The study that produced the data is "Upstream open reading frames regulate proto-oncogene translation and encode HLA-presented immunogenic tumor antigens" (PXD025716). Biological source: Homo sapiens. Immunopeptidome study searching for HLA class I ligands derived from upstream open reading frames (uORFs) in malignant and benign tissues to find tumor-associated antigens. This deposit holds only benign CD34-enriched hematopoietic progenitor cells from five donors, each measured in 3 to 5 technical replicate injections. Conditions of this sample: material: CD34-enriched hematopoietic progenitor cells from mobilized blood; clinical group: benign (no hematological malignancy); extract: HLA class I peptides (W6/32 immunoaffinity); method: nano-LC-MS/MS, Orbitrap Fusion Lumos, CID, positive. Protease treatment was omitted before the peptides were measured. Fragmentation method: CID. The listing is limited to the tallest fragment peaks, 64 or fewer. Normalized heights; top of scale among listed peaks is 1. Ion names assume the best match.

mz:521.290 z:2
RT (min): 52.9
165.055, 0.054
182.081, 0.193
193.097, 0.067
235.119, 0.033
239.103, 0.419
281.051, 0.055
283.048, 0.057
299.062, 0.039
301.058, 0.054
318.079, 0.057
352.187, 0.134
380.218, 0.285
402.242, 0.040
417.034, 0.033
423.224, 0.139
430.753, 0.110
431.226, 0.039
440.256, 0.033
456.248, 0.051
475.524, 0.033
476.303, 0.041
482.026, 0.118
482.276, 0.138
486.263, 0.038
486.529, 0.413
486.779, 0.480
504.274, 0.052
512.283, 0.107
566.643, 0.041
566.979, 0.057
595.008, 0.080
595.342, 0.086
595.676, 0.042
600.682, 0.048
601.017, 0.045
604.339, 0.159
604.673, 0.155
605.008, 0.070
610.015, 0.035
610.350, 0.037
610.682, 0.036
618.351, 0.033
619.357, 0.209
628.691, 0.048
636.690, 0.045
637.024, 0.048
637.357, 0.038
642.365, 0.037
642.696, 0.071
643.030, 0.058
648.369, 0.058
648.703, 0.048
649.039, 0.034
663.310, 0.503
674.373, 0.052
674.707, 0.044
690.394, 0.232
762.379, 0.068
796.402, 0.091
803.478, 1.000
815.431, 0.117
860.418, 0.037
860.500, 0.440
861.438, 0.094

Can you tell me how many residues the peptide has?
The peptide is 9 residues long.

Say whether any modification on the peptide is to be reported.
No, nothing to report.

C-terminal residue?
Tyrosine (Y).

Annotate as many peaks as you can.
182.081	y1
239.103	y2
352.187	y3
402.242	b7^2
423.224	y4
430.753	b8^2
512.283	p-H2O^2
619.357	b5
690.394	b6
803.478	b7
860.500	b8

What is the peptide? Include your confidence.
  SRIYVALGY, probability 98%

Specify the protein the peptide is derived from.
Protein UXT (UXT, Q9UBK9), residues 87 to 95.

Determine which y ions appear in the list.
y1, y2, y3 and y4.